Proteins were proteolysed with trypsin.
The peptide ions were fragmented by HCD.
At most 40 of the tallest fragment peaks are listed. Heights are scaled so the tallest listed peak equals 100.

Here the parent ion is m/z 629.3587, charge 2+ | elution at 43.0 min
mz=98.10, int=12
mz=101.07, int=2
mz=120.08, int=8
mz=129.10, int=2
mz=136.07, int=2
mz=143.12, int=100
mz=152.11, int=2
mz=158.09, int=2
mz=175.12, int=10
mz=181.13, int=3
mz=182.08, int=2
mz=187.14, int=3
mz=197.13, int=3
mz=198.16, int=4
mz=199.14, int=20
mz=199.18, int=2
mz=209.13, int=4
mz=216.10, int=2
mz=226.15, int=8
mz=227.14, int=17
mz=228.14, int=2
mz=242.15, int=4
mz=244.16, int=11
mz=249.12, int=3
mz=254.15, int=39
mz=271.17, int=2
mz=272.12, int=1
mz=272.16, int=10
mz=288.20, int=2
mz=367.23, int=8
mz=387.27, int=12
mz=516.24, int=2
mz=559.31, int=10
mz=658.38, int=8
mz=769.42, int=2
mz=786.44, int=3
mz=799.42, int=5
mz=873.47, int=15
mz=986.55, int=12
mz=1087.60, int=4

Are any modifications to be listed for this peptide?
Yes; carbamidomethylation on the N-terminus.

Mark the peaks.
immonium Q 101.07; a1 143.12; y1-NH3 158.09; y1 175.12; int SQ 216.10; a2 244.16; b2-H2O 254.15; y2-NH3 271.17; int VGD 272.12; b2 272.16; y2 288.20; b3-H2O 367.23; y3 387.27; y5 559.31; y6 658.38; y7-NH3 769.42; y7 786.44; y8 873.47; y9 986.55; y10 1087.60

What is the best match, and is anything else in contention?
(cam)-ITLSQVGDVLR
Conf.: highly likely